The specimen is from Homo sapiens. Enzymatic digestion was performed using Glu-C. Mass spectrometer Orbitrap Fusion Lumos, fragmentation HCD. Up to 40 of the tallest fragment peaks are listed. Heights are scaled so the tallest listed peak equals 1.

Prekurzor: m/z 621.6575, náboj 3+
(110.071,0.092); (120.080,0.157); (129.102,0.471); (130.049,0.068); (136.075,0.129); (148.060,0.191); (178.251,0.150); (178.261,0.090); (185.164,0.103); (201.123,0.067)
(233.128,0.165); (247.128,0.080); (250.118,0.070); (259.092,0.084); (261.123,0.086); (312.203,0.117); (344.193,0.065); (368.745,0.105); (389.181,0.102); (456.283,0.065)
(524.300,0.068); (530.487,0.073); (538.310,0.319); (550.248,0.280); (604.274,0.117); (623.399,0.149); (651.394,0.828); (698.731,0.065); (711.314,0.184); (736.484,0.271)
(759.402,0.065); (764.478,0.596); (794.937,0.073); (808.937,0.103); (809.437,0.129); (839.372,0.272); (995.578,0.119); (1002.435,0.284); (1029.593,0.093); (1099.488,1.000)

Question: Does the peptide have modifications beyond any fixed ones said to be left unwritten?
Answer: Nope.

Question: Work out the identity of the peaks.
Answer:
| m/z | ion |
|---|---|
| 148.060 | y1 |
| 711.314 | y5 |
| 839.372 | y6 |
| 1002.435 | y7 |
| 1099.488 | y8 |
| 550.248 | y8^2 |
| 538.310 | b5 |
| 651.394 | b6 |
| 764.478 | b7 |
| 130.049 | y1-H2O |
| 259.092 | y2-H2O |
| 759.402 | y12-H2O^2 |
| 623.399 | a6 |
| 736.484 | a7 |
| 233.128 | internal-PY-CO |
| 261.123 | internal-PY |
| 389.181 | internal-PYQ |
| 120.080 | Imm-F |
| 136.075 | Imm-Y |

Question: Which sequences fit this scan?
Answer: NRGPILLPYQFRMEE (99%)

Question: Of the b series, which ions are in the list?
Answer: b5, b6 and b7.

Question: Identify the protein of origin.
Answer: Probable ATP-dependent RNA helicase DDX56 (DDX56, Q9NY93), residues 408 to 422.

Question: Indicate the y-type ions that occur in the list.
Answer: y1, y5, y6, y7 and y8.

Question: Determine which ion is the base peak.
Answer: Peak at m/z 1099.488, assigned y8: the last 8 residues (PYQFRMEE), charge 1+.